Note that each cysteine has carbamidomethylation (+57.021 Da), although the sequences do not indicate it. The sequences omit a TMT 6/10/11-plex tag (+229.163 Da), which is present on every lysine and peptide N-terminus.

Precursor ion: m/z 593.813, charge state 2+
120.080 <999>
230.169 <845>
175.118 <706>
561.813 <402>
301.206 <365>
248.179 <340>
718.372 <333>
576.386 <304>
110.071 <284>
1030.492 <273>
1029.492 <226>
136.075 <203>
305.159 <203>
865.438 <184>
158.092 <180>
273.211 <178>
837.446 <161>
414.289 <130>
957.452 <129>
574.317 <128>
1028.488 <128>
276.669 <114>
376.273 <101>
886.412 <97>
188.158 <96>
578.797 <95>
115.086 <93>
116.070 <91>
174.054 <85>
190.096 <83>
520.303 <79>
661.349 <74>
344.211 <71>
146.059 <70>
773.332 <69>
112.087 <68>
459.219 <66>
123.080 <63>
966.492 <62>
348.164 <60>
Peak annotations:
120.080,immonium F
230.169,tag ion
175.118,y1
301.206,b1
718.372,b5
305.159,y2-NH3
865.438,b6
158.092,y1-NH3
273.211,a1
837.446,a6
414.289,b2
574.317,b3
886.412,y7
661.349,b4
773.332,y6
112.087,immonium R-NH3
Proposed sequence: AICSGFFR (prob. 99%)
Elemental formula: C51[13C]4H84N13[15N]O13S | Theoretical neutral mass: 1185.6168 Da | Share of listed intensity explained: 57% | Bonds covered: 7 of 7 | Residues the ladder does not order: none

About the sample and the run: Sample organism: Mus musculus. Sample conditions: material: CD4+ T cell blasts; extract: streptavidin affinity purification; mixed: p110δ-AviTag vs control pull-down, unstimulated vs TCR-stimulated. The enzyme used for digestion was trypsin. The instrument in this experiment was Q Exactive Plus; ions were fragmented by HCD.